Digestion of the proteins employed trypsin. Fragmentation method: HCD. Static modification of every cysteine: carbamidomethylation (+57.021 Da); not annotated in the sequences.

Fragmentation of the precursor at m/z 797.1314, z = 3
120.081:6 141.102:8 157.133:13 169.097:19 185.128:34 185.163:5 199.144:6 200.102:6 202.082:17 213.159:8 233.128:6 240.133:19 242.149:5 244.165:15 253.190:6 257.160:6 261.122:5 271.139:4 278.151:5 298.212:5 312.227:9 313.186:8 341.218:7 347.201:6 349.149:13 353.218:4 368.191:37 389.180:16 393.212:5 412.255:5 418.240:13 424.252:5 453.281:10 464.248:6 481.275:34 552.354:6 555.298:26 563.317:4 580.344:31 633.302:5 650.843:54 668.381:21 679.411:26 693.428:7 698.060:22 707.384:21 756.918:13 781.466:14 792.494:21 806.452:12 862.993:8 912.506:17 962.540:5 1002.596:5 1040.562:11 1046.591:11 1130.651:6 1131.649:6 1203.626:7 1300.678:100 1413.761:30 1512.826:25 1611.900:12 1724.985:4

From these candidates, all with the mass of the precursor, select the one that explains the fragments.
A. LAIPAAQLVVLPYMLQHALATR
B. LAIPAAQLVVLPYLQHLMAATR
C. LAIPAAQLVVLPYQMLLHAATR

Candidate C.

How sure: confident, 99%
Interpreted peaks:
* 347.201 = y3
* 418.240 = y4
* 555.298 = y5
* 278.151 = y5^2+
* 668.381 = y6
* 781.466 = y7
* 912.506 = y8
* 1040.562 = y9
* 1203.626 = y10
* 1300.678 = y11
* 650.843 = y11^2+
* 1413.761 = y12
* 707.384 = y12^2+
* 1512.826 = y13
* 756.918 = y13^2+
* 1611.900 = y14
* 806.452 = y14^2+
* 1724.985 = y15
* 862.993 = y15^2+
* 962.540 = y17^2+
* 1046.591 = y19^2+
* 698.060 = y19^3+
* 185.128 = b2
* 298.212 = b3
* 157.133 = a2
* 141.102 = int. PA-28
* 169.097 = int. PA
* 185.163 = int. LV-28
* 199.144 = int. VV
* 200.102 = int. AQ
* 213.159 = int. LV
* 233.128 = int. PY-28
* 240.133 = int. PAA
* 242.149 = int. QL
* 261.122 = int. PY
* 271.139 = int. AAQ
* 312.227 = int. LVV
* 313.186 = int. AQL
* 341.218 = int. QLV
* 353.218 = int. AIPA
* 368.191 = int. PAAQ
* 389.180 = int. PYQ
* 412.255 = int. AQLV
* 481.275 = int. PAAQL
* 580.344 = int. PAAQLV
* 633.302 = int. PYQML